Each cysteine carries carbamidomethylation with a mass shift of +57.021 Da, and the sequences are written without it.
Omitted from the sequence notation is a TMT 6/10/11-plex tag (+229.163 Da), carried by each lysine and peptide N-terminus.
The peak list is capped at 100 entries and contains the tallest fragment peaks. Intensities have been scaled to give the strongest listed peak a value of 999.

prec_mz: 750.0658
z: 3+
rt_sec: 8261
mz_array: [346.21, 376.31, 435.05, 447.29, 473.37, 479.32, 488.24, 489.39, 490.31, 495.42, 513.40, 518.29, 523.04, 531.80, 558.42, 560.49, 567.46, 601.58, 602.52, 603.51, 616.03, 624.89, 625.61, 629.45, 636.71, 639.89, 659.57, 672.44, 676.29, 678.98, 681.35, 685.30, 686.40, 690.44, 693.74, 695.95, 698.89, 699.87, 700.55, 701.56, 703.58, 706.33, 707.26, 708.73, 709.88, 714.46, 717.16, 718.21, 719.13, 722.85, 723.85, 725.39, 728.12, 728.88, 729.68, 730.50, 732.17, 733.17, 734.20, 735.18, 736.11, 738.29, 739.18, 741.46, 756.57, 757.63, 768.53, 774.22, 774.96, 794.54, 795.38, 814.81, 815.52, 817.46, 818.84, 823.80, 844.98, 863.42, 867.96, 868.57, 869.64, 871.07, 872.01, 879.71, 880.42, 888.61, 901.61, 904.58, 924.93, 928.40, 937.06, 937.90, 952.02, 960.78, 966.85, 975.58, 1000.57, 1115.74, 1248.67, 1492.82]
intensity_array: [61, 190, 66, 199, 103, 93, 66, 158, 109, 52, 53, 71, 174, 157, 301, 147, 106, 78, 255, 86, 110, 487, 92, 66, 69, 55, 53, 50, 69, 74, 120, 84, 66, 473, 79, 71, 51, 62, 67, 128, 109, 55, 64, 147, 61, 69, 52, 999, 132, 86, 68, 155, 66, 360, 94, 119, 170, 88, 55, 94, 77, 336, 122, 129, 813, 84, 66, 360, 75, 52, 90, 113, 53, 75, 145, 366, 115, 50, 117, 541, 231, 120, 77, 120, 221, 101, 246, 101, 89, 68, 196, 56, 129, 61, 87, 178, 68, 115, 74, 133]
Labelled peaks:
ion	m/z
y7	756.57
b11++	624.89
b12++	690.44
b13-H2O++	738.29
b3 or y10++	558.42
y8	869.64
y4	447.29
b8	975.58
y5	560.49
b13	1492.82
b5	730.50
b15++	844.98
y10	1115.74
b11-H2O++	616.03
b10++	567.46
b7	904.58
b14++	795.38
y7 iso1	757.63
b6	817.46
b11	1248.67
y9	1000.57
b4	629.45
y3	346.21
y19++	960.78
y6	659.57
Call: VTQATSSASADMLPVITGNR [99%]
Formula: C91[13C]4H163N26[15N]O33S; Bond coverage: 14 of 19; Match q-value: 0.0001; Protein: Inositol polyphosphate-4-phosphatase type I A (INPP4A, Q96PE3); Observed mass: 2247.176 Da

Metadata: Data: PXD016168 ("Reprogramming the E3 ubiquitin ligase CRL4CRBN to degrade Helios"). The biological material was derived from Homo sapiens. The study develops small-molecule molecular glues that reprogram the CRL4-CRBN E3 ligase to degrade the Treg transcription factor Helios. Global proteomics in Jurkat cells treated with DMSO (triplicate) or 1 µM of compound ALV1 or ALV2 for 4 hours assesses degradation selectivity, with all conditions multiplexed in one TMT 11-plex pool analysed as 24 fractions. The sample: run type: fraction series; strain: Jurkat; material: cells; health: T-cell acute lymphoblastic leukemia cell line; time: 4 hours; tmt channels: vehicle (DMSO) x3, ALV1 1 µM, ALV2 1 µM; fraction: 19. Proteolysis was carried out with trypsin. Acquisition details: instrument Orbitrap Fusion Lumos, fragmentation CID. Fragment masses are of low resolution, good to about 0.5 m/z.